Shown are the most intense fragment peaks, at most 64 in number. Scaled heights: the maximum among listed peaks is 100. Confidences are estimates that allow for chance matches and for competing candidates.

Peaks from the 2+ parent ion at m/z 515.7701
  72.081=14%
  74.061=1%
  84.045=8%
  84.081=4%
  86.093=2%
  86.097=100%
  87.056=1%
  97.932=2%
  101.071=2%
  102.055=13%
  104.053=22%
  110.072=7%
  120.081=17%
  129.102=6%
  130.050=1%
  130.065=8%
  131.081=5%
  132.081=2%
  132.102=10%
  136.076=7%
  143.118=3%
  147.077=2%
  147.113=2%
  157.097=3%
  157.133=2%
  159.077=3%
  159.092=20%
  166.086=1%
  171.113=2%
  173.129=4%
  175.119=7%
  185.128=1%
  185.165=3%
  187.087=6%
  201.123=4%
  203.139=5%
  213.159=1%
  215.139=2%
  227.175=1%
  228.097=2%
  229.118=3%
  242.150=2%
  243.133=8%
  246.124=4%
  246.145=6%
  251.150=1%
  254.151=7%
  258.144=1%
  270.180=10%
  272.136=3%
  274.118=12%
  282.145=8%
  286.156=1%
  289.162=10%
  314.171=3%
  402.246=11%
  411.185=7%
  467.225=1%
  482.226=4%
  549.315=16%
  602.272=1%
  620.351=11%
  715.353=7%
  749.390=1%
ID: [Gln->pyro-Glu]-QGLEAFINR (confidence 99%)
Modifications: cyclisation to pyroglutamate on the N-terminus | Calculated monoisotopic mass: 1029.5243 Da | Mass error: +1.3 ppm | Share of listed intensity explained: 55% | Bonds covered: 6 of 8 | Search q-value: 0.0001 | From protein: Sorting nexin-3 (NEMVEDRAFT_v1g244464, A7SD93) | Precursor neutral mass: 1029.526 Da | Order not fixed by the main ion series: Q1-L3
Fragment annotation: 84.05 a1; 86.10 Imm-L/I; 87.06 Imm-N; 101.07 Imm-Q; 102.06 Imm-E; 120.08 Imm-F; 143.12 internal-GL-CO; 171.11 internal-GL; 175.12 y1; 215.14 internal-LE-CO; 243.13 internal-LE; 254.15 a3; 272.14 y2-NH3; 282.15 b3; 289.16 y2; 314.17 internal-LEA; 402.25 y3; 411.19 b4; 482.23 b5; 549.32 y4; 620.35 y5; 749.39 y6

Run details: Species: Nematostella vectensis. Digest: trypsin. MS instrument: Q Exactive | fragmentation: HCD.